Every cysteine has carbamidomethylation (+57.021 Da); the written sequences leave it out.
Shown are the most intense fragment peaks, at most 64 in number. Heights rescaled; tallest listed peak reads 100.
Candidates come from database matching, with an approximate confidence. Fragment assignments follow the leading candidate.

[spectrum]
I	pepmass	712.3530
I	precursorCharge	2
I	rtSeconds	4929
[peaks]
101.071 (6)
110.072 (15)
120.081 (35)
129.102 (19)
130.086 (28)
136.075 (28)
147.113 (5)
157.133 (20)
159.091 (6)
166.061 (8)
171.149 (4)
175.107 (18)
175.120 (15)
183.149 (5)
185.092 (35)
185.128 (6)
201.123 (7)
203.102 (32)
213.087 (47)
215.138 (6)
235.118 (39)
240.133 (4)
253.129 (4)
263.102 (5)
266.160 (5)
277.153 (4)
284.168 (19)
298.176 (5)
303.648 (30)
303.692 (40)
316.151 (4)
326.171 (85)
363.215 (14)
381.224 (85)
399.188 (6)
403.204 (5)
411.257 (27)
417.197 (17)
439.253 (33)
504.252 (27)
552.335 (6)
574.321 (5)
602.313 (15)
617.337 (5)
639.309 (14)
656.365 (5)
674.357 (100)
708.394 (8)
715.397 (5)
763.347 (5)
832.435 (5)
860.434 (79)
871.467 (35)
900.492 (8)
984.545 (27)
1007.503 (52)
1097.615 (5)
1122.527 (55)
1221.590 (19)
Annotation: y_1 at 175.12, y_3 at 403.20, y_4 at 504.25, y_5 at 617.34, y_6 at 674.36, y_7 at 860.43, y_8 at 1007.50, y_9 at 1122.53, y_10 at 1221.59, b_2 at 203.10, b_4 at 417.20, b_2-H2O at 185.09, b_4-H2O at 399.19, a_2 at 175.11, internal TV at 201.12, internal LT at 215.14, internal DF at 263.10, internal TVD at 316.15, immonium F at 120.08, immonium W at 159.09
Sequences that fit:
#1 TTVDFWGLTNNR (99%)
PTMs: none | Elemental formula: C63H94N18O20 | Backbone bonds with an ion: 9 of 11 | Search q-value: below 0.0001 | Residues the ladder does not order: none
Probable co-eluting peptide: IPDIIYIVDPHK (2+), giving y_1 at 147.11, b_3 at 326.17, y_3 at 381.22, b_4 at 439.25, b_5 at 552.34, b_6 at 715.40, y_7 at 871.47, y_8 at 984.55

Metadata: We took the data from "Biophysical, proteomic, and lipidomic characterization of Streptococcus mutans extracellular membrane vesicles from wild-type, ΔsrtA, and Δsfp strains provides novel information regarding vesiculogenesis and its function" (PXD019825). This one is from Streptococcus mutans serotype C. Experimental condition: material: cytoplasmic membrane; medium: Terleckyj defined medium; genotype: wild type. For digestion, trypsin was used. Spectra were acquired on Q Exactive HF.